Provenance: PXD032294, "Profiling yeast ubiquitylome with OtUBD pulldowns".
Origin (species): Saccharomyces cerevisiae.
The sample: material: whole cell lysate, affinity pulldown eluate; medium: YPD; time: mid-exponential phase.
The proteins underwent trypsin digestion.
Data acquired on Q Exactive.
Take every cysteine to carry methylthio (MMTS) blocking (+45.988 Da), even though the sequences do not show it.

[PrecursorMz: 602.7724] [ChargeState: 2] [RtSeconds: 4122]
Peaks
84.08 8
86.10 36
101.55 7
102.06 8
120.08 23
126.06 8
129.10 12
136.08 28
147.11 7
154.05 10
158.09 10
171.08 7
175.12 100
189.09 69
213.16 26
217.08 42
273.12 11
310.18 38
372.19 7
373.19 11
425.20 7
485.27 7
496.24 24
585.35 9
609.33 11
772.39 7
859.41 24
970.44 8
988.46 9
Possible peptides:
1) SEESYIADYK (99%)
Modified residues: none
Chemical formula: C53H77N11O21
Mass error: +0.6 ppm
Explained intensity: 59%
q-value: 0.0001
Protein match: Bud site selection protein 4 (BUD4, P47136)
Species: Saccharomyces cerevisiae
Neutral mass: 1203.530 Da
Residues whose order the peaks leave open: S1-E2
Peak labels: 147.11: y1, 310.18: y2, 425.20: y3, 496.24: y4, 609.33: y5, 772.39: y6, 859.41: y7, 988.46: y8, 217.08: b2, 129.10: y1-H2O, 970.44: y8-H2O, 189.09: a2, 84.08: imm. K-NH3, 86.10: imm. L/I, 102.06: imm. E, 136.08: imm. Y